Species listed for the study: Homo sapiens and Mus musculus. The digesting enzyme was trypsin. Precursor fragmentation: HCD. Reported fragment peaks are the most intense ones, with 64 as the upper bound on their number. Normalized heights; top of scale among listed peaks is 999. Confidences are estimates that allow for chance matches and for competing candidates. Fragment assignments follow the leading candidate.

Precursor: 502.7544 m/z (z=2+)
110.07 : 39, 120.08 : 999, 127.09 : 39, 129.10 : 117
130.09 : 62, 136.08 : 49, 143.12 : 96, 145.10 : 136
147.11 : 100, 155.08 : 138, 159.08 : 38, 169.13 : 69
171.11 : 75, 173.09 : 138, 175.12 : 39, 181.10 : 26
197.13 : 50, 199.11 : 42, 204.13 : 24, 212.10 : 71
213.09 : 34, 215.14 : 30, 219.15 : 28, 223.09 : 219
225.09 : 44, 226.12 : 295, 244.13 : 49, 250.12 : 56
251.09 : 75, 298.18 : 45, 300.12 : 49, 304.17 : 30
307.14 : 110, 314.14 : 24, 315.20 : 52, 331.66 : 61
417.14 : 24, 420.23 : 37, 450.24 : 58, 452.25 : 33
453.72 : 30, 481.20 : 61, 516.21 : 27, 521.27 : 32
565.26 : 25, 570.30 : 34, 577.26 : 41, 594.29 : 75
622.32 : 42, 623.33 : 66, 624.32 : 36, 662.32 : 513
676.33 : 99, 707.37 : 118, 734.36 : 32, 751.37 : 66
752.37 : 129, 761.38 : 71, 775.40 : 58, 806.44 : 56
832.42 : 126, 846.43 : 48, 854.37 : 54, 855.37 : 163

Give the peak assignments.
662.32 -> y6; 226.12 -> b3-H2O; 173.09 -> b2; 155.08 -> b2-H2O; 145.10 -> a2; 832.42 -> y8; 129.10 -> y1-H2O; 147.11 -> y1; 761.38 -> y7; 130.09 -> y1-NH3; 331.66 -> y6(2+); 450.24 -> y4; 250.12 -> y2; 300.12 -> PDS internal; 244.13 -> b3; 516.21 -> PDSLC internal; 565.26 -> y5

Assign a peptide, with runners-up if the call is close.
{"ATAVPDSLCK": "90%"}

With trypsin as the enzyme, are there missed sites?
Zero missed sites.

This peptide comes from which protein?
Ankyrin-2 (Ank2, Q8C8R3, Mus musculus), residues 3729 to 3738.